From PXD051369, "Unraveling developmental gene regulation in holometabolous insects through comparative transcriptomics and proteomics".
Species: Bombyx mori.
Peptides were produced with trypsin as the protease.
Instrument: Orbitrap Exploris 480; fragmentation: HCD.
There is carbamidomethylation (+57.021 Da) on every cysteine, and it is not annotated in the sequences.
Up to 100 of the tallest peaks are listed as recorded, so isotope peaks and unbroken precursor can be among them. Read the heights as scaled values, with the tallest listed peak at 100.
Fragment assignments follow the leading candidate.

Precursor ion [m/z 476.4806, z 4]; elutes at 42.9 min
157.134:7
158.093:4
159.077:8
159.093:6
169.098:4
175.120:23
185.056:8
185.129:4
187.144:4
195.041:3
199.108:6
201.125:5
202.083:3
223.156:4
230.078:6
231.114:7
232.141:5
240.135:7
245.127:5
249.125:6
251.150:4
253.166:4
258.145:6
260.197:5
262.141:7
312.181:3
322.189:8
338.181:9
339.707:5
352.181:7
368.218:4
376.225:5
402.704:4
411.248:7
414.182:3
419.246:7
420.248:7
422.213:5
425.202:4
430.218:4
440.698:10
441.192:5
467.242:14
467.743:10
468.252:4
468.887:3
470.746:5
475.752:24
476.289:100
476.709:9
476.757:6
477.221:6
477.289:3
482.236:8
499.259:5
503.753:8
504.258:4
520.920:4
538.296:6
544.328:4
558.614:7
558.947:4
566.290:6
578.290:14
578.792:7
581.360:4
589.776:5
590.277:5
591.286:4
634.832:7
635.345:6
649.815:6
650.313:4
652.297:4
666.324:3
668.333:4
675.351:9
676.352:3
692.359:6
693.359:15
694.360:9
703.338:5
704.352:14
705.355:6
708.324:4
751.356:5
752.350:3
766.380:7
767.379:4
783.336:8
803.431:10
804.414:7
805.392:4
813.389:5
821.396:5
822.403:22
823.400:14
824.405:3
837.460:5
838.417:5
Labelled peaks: 430.218: y7++ | 503.753: y8++ +F | 589.776: y10++ +GD | 468.887: y12+++ +PE | 520.920: y13+++ +R | 558.614: y14+++ +L | 230.078: b2 +DN | 499.259: b4 +LR | 258.145: y2-NH3 | 482.236: b4-NH3 | 440.698: b8-NH3++ | 202.083: a2 | 504.258: y8++ M+1 | 558.947: y14+++ M+1 | 590.277: y10++ M+1
Candidate: DNLRPEGDFDRPDTQK (0.99)
Calculated monoisotopic mass: 1901.8868 Da
Mass error: +3.4 ppm
Bond coverage: 6 of 15
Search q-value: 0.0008
Neutral mass: 1901.893 Da